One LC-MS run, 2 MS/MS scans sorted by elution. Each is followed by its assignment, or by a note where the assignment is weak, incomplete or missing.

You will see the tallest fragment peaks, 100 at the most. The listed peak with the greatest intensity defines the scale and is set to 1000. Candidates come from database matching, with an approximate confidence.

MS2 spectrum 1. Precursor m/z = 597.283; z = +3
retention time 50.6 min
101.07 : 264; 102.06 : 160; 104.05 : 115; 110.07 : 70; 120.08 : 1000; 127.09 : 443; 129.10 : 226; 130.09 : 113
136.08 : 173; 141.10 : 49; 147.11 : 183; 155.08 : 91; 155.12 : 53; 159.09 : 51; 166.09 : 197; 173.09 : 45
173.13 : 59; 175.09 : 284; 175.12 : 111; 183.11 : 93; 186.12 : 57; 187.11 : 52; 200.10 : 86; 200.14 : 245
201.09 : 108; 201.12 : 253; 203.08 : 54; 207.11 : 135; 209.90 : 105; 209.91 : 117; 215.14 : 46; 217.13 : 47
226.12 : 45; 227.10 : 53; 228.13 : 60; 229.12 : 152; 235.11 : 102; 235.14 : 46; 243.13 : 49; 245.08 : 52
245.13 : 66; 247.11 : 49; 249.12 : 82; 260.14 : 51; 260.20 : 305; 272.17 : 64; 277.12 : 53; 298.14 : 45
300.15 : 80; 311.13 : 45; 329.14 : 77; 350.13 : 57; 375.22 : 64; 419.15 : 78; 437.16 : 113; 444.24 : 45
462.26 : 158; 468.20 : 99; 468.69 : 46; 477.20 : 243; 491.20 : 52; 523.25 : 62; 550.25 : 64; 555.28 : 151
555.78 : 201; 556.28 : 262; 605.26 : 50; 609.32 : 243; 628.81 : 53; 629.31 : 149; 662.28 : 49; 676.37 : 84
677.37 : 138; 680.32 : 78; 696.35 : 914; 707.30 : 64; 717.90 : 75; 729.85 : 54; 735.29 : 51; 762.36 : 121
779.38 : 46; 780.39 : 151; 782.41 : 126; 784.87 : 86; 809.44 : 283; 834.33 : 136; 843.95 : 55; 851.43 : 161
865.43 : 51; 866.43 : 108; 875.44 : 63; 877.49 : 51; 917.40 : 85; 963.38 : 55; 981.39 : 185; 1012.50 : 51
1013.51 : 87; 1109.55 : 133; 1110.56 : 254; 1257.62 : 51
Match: VM(ox)DKDGDGFISFSDLK
Conf.: secure
Next best: none found
PTMs: oxidation on M2
Theoretical neutral mass: 1788.8240 Da
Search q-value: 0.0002
Protein: Calmodulin-like isoform X1 (LOC116309065, A0A6P8J5S5)
Interpreted peaks:
147.11 → y1
260.20 → y2
375.22 → y3
462.26 → y4
609.32 → y5
696.35 → y6
809.44 → y7
247.11 → b2
605.26 → b5
662.28 → b6
834.33 → b8
981.39 → b9
491.20 → b9++
129.10 → y1-H2O
130.09 → y1-NH3
444.24 → y4-H2O
555.78 → y10-H2O++
183.11 → b2-CH4SO
298.14 → b3-CH4SO
917.40 → b9-CH4SO
963.38 → b9-H2O
350.13 → int(FSD)
437.16 → int(SFSD)
104.05 → imm M
120.08 → imm F
556.28 → y10-H2O++ isotope

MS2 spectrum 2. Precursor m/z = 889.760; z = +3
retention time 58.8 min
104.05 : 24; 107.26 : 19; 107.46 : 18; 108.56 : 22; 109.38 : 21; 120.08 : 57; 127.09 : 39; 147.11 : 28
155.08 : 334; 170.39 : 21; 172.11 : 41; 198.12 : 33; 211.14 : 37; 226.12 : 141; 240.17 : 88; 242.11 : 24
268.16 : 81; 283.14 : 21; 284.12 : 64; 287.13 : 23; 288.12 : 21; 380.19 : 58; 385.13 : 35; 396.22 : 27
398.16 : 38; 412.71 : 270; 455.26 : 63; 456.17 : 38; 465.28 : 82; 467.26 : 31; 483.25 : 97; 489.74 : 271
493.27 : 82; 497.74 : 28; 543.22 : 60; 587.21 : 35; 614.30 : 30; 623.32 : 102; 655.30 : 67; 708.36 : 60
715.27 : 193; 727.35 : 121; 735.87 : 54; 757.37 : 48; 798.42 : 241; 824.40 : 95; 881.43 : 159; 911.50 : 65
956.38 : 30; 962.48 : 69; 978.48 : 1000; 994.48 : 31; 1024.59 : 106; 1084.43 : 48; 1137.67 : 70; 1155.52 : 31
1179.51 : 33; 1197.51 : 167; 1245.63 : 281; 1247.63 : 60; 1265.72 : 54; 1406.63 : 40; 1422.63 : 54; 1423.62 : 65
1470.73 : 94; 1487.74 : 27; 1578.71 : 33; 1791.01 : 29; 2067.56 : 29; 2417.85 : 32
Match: GDPGEMGAP(ox)GAAGLPGAPGLPGPPGPM(ox)GPR
Conf.: favoured
Next best: GDPGEMGAP(ox)GAAGLPGAPGLPGPP(ox)GPMGPR (outside chance); GDPGEM(ox)GAPGAAGLPGAPGLPGPPGPM(ox)GPR (outside chance)
Protein: Cuticle collagen 1-like (LOC116299669, A0A6P8IDG1)
Interpreted peaks, assuming the first:
727.35 → y7
824.40 → y8
412.71 → y8++
881.43 → y9
978.48 → y10
489.74 → y10++
1245.63 → y13
623.32 → y13++
1470.73 → y16
735.87 → y16++
456.17 → b5
587.21 → b6
715.27 → b8
956.38 → b11
1084.43 → b13
1197.51 → b14
1422.63 → b17
1179.51 → b14-H2O
242.11 → a3
127.09 → int(PG-CO)
155.08 → int(PG)
211.14 → int(LP)
226.12 → int(PGA)
268.16 → int(GLP)
283.14 → int(GAPG)
284.12 → int(PGE)
380.19 → int(PGAPG)
483.25 → int(P(ox)GAAGL)
493.27 → int(PGAPGL)
543.22 → int(PGEMGA)
104.05 → imm M
1423.62 → b17 isotope

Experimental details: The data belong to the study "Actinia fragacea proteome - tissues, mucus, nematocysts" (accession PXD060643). Species: Actinia fragacea. The sample: extract: SDT buffer protein extract, trypsin digest. The enzyme used for digestion was trypsin. Source instrument: Q Exactive HF.